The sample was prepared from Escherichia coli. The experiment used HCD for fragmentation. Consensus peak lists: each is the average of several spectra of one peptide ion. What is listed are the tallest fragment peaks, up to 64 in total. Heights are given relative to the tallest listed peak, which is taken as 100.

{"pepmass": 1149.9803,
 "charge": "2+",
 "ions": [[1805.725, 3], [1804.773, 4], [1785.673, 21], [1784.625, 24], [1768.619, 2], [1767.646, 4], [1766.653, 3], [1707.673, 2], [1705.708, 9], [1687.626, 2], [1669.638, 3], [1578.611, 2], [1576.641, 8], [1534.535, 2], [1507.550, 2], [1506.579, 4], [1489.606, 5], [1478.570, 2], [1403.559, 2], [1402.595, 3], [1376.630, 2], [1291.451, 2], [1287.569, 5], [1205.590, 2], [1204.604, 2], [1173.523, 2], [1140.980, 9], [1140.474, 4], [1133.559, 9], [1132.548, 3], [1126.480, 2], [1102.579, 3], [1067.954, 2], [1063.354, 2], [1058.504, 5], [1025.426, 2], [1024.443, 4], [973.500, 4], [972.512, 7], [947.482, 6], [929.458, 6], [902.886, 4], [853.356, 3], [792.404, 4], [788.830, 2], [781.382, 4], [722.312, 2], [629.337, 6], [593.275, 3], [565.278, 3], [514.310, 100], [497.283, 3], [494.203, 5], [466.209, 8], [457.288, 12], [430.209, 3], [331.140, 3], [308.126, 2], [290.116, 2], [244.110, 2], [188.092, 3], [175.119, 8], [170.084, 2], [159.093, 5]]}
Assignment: YSGWVESSDNDEHYDPGK(+58.01)R
Assignment confidence: almost certain
Monoisotopic mass: 2297.9461 Da; Intensity explained: 27%; Organism: Escherichia coli; Stretches of unproven order: Y1-G3, D9-H13, P16-K18
Explained peaks:
159.093 → immonium W
175.119 → y1
290.116 → b3-18
308.126 → b3
331.140 → SGW internal
430.209 → SGWV internal
466.209 → a4
494.203 → b4
497.283 → y4-18
565.278 → a5
593.275 → b5
722.312 → b6
1140.980 → prec-18^2
1403.559 → y11
1478.570 → a13
1506.579 → b13
1669.638 → b14
1766.653 → b15-18
1767.646 → b15-17
1784.625 → b15
1805.725 → y15